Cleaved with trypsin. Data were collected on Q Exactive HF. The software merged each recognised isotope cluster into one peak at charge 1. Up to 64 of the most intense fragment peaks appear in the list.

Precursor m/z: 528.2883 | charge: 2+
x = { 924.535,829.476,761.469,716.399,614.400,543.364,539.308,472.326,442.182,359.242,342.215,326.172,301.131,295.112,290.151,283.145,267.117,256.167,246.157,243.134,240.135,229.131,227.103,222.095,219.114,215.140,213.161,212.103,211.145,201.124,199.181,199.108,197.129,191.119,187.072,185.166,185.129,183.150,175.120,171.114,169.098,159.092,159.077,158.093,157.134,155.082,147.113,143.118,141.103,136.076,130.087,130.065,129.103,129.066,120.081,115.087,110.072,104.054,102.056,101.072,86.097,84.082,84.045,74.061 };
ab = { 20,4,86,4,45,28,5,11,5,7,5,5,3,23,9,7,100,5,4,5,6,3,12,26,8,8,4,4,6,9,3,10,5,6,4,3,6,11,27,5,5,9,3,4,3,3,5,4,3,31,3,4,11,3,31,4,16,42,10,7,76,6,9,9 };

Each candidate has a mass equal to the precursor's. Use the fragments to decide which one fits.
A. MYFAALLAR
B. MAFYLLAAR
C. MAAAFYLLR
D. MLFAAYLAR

Choice A, MYFAALLAR.

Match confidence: 0.99
Fragment matches: 267.117 a2, 761.469 y7, 86.097 immonium L/I, 614.400 y6, 104.054 immonium M, 120.081 immonium F, 136.076 immonium Y, 543.364 y5, 175.120 y1, 295.112 b2, 924.535 y8, 472.326 y4, 290.151 int. FAA, 219.114 int. FA, 359.242 y3, 191.119 int. FA-CO, 185.129 int. AL, 342.215 y3-NH3, 256.167 int. AAL, 442.182 b3, 246.157 y2, 158.093 y1-NH3, 157.134 int. AL-CO, 229.131 y2-NH3